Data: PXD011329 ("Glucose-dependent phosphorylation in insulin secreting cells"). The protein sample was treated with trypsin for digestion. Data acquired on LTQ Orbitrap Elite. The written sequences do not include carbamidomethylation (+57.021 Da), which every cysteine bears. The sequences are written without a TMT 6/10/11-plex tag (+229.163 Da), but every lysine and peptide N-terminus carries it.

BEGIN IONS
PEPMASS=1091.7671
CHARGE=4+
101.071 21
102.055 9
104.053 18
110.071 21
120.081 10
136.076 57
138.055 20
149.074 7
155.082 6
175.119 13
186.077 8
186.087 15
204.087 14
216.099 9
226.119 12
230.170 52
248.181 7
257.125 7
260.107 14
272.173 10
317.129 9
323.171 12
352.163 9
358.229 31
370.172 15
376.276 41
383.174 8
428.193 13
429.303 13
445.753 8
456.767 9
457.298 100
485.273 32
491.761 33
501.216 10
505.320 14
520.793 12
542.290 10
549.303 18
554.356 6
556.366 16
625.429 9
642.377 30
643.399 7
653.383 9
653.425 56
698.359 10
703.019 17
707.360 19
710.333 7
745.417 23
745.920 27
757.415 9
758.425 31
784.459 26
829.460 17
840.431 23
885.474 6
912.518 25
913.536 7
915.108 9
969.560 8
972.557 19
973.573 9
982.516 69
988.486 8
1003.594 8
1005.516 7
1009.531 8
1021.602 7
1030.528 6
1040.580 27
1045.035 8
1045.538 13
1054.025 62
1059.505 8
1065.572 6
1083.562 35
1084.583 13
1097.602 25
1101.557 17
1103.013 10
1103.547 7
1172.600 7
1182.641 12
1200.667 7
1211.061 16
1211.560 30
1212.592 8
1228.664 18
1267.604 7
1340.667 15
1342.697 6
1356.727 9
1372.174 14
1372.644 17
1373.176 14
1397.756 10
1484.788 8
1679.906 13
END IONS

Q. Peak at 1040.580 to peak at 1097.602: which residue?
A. Gap: 57.022 | Match: glycine (G) | Residue mass: 57.021

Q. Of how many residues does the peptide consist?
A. Number of residues: 38.

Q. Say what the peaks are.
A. y1 (376.276) | y2 (505.320) | y3 (642.377) | y6 (982.516) | y6²⁺ (491.761) | y7 (1083.562) | y7²⁺ (542.290) | y8 (1182.641) | y13²⁺ (840.431) | y18²⁺ (1103.013) | b1 (358.229) | b2 (457.298) | b3 (554.356) | b4 (653.425) | b5 (784.459) | b6 (912.518) | b8 (1040.580) | b9 (1097.602) | y18-H3PO4²⁺ (1054.025) | a2 (429.303) | int(PG) (155.082) | int(QG) (186.087) | int(SQ) (216.099) | int(QP) (226.119) | int(QGA) (257.125) | int(MQ) (260.107) | int(MQG) (317.129) | int(GSQP) (370.172) | imm. Q (101.071) | imm. E (102.055) | imm. M (104.053) | imm. H (110.071) | imm. F (120.081) | tag ion (230.170)

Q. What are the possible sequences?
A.
* QVPVMQGAGMQGASMQGGSQPGGFS[Phospho]PGQSQVTPQDHEK [95%]

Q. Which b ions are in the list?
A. b1, b2, b3, b4, b5, b6, b8 and b9.

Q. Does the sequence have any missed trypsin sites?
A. The peptide contains none.